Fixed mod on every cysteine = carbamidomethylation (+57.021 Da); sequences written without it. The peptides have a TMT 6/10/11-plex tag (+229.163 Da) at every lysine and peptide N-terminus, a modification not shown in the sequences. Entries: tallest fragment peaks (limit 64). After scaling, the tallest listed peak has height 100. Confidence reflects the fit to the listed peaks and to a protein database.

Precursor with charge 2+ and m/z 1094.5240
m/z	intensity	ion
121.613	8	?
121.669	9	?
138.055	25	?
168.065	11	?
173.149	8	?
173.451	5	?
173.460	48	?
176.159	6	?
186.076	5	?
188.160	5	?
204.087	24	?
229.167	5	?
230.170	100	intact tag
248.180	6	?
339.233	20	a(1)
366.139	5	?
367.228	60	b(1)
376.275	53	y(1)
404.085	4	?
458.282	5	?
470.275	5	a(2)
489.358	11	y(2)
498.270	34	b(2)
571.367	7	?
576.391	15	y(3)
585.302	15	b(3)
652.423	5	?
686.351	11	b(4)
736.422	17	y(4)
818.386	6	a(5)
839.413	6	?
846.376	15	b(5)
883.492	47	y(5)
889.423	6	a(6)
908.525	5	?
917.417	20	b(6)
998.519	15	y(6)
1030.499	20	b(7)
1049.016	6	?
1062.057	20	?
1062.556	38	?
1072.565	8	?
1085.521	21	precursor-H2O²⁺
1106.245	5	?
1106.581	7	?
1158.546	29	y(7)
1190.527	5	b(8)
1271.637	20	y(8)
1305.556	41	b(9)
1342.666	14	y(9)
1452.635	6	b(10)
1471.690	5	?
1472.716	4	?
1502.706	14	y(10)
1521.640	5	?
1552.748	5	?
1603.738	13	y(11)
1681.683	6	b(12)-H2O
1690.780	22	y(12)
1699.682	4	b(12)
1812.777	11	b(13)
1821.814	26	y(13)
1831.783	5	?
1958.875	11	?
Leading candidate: HMSTCALCDFCSLK (prob. 0.99)
Chemical formula: C86[13C]8H152N22[15N]2O27S4 | Monoisotopic mass: 2187.0351 Da | Bond coverage: 13 of 13 | Protein's organism: Homo sapiens | Measured neutral mass: 2187.033 Da | Residues whose order the peaks leave open: none

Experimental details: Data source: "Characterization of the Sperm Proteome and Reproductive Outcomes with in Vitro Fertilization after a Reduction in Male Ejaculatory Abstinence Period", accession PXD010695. Species: Homo sapiens. Experimental condition: material: sperm from semen; clinical group: normal. Digestion: trypsin. Acquired on Orbitrap Fusion with HCD.